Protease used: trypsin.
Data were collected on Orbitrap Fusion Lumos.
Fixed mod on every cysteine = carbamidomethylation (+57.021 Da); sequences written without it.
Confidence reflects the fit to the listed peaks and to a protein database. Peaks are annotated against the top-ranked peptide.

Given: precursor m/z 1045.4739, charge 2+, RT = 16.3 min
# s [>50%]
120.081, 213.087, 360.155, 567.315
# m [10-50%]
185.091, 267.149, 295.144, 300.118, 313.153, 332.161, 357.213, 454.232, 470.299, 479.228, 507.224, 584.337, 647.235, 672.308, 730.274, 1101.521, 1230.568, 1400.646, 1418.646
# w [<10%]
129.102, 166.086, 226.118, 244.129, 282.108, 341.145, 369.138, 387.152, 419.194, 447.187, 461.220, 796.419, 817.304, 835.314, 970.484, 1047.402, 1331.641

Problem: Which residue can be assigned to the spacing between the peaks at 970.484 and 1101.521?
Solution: Here the gap is 131.037, a match for methionine (M) with its residue mass of 131.040.

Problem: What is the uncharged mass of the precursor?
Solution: A neutral mass of 2088.933 Da follows from (m/z − 1.00728) × 2.

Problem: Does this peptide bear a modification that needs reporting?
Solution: No reportable modification.

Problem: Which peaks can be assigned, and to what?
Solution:
y1 +F	166.086
y2 +F	313.153
y5 +PDF	672.308
b2 +KD	244.129
b3 +I	357.213
b4 +L	470.299
b5 +N	584.337
b7 +PD	796.419
b9 +SS	970.484
b10 +M	1101.521
b11 +E	1230.568
b13 +TS	1418.646
y2-H2O	295.144
b2-H2O	226.118
b5-NH3	567.315
b13-H2O	1400.646
SP internal	185.091
PD internal	213.087
PDS-H2O internal	282.108
PDS internal	300.118
PDF internal	360.155
PDSS internal	387.152
SPDF internal	447.187
PDFF internal	507.224
PDSSME internal	647.235
immonium F	120.081

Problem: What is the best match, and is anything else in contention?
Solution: KDILNPDSSMETSPDFFF
ID confidence: 99%

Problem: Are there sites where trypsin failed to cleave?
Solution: 1 missed, following K1.

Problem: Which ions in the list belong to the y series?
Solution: y1, y2 and y5.

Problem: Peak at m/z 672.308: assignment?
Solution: The m/z 672.308 peak is y5, meaning the last 5 residues (PDFFF), charge 1+.